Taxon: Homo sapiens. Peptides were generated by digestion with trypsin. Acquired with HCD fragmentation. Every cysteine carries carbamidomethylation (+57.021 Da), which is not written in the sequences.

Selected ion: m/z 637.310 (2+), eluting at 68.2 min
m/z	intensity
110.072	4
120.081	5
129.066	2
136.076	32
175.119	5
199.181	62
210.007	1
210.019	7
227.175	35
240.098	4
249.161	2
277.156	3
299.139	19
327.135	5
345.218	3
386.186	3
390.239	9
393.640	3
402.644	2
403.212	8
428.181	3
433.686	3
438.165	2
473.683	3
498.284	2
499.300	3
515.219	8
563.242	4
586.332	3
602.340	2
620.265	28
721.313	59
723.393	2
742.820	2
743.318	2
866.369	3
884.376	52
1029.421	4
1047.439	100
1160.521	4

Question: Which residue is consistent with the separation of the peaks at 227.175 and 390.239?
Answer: The spacing comes out at 163.064. That corresponds to tyrosine (Y), residue mass 163.063.

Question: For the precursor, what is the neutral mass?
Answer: Result 1272.605 Da; calc: (m/z − 1.00728) × 2.

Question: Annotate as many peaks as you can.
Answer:
- 175.119: y1 +R
- 403.212: y3 +PM
- 563.242: y4 +C
- 620.265: y5 +G
- 721.313: y6 +T
- 884.376: y7 +Y
- 1047.439: y8 +Y
- 1160.521: y9 +I
- 227.175: b2 +LI
- 390.239: b3 +Y
- 386.186: y3-NH3
- 866.369: y7-H2O
- 433.686: y7-H2O(2+)
- 1029.421: y8-H2O
- 515.219: y8-H2O(2+)
- 199.181: a2
- 249.161: int. IY-CO
- 277.156: int. IY
- 299.139: int. YY-CO
- 327.135: int. YY
- 428.181: int. YYT
- 136.076: Imm-Y

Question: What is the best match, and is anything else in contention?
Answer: LIYYTGCPMR
Assignment confidence: 99%
Runners-up: none

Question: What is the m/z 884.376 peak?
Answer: Peak at m/z 884.376, assigned y7: the last 7 residues (YTGCPMR), charge 1+.